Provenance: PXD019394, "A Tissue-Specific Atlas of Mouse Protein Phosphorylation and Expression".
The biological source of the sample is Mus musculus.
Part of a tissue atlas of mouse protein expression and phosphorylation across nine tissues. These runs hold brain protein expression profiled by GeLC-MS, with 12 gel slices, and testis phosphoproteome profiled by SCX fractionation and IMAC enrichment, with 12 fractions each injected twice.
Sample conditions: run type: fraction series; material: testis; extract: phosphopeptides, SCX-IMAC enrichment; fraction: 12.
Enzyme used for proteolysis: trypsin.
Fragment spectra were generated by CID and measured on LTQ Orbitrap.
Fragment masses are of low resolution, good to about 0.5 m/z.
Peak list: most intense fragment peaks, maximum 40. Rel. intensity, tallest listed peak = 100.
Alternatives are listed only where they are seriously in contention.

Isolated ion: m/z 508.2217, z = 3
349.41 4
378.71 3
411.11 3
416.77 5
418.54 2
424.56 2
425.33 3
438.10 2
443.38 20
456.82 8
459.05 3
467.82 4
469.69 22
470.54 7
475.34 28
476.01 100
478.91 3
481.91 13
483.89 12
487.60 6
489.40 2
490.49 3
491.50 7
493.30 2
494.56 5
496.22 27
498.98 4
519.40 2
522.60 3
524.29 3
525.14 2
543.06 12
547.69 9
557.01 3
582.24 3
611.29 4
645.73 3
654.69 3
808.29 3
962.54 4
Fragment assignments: y3 +S[+79.9663]PK at 411.11; y4 +I at 524.29; y5 +S at 611.29; y10++ at 519.40; b6 at 543.06; b10++ at 456.82; y9-H2O++ at 481.91; b12-H2O++ at 547.69; parent-H3PO4+++ at 476.01
Leading candidate: HSSSSGPGNTSIS[+79.9663]PK [0.85]
Modifications: phosphorylation on S13 | Elemental formula: C58H96N19O27P | Calculated mass: 1521.6461 Da | Matched intensity: 43% | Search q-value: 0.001 | Protein: E3 ubiquitin-protein ligase CHFR (Chfr, Q810L3) | Residues: 202-216 | Observed mass: 1521.643 Da